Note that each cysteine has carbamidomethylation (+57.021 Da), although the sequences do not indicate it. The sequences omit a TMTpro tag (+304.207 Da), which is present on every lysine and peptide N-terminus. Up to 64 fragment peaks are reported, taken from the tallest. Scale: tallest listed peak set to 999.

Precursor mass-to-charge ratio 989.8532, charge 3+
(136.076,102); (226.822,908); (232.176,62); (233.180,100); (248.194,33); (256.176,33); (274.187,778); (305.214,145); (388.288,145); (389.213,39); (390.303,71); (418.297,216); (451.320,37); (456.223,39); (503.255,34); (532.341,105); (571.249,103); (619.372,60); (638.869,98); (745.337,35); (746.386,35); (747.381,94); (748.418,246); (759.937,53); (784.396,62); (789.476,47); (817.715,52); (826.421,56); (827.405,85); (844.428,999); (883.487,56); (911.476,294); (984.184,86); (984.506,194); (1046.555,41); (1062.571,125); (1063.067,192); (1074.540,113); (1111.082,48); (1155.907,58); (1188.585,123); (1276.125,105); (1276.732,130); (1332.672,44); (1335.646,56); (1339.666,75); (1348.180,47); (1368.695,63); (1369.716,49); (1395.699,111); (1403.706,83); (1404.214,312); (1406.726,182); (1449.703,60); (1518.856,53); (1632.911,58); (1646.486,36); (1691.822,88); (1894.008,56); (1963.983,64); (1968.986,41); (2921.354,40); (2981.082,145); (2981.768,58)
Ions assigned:
y2	274.187
y3	389.213
y4	503.255
y6	747.381
y7	844.428
y8	1276.732
y8(2+)	638.869
y10	1518.856
y10(2+)	759.937
y11	1632.911
y13	1894.008
b1	418.297
b2	532.341
b3	619.372
b4	748.418
b5	911.476
b6	1074.540
b7	1188.585
b8	1335.646
b9	1449.703
b11	1691.822
b12(2+)	1062.571
b13(2+)	1111.082
y2-H2O	256.176
y7-H2O	826.421
y7-NH3	827.405
a1	390.303
a5	883.487
parent-NH3(3+)	984.184
internal-PPFN	456.223
internal-PPFND	571.249
internal-NLEK	789.476
imm. Y	136.076
whole tag	305.214
b12(2+) M+1	1063.067
Potential peptides:
1. LNSEYYNFNLEKPPFNDVR: 99%
PTMs: only the fixed ones | Monoisotopic mass: 2966.5424 Da | Share of listed intensity explained: 61% | Bonds covered: 15 of 18

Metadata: The proteins underwent trypsin digestion. The instrument used was Orbitrap Fusion Lumos.